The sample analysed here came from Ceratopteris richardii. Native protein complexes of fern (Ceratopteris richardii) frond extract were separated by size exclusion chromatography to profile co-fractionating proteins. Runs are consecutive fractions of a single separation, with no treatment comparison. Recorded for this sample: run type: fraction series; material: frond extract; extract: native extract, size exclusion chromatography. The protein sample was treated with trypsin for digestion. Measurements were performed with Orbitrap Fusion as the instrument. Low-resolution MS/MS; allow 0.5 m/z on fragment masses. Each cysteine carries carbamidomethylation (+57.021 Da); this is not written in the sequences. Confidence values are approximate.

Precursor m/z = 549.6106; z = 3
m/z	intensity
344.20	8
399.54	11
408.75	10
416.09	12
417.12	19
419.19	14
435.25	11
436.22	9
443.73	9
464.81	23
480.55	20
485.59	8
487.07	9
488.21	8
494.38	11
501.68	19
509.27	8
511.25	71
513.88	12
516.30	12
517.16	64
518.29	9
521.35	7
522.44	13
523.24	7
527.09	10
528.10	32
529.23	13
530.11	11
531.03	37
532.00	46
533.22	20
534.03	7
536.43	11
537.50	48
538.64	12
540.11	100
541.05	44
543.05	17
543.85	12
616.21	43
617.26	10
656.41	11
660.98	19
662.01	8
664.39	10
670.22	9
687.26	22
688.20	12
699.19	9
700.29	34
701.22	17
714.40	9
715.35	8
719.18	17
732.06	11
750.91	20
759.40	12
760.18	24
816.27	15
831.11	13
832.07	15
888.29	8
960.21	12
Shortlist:
* DREEMVAEAAELRK - 0.99
Modifications: none | Monoisotopic mass: 1645.8094 Da | Error: +0.4 ppm | Intensity explained: 24% | Bond coverage: 6 of 13 | From protein: Bis(5'-adenosyl)-triphosphatase (KP509_34G004100, A0A8T2QIH4) | Organism: Ceratopteris richardii | Order not fixed by the main ion series: R2-V6, A10-R13
Ions assigned: y13^3 at 511.25, y5 at 616.21, b6 at 760.18, y6 at 687.26, b8^2 at 480.55, b13^2 at 750.91, y7 at 816.27, y3 or b7^2 at 416.09, b8 at 960.21, b9^2 at 516.30, y7^2 at 408.75, y5 isotope at 617.26, y6-NH3 at 670.22, y6^2 at 344.20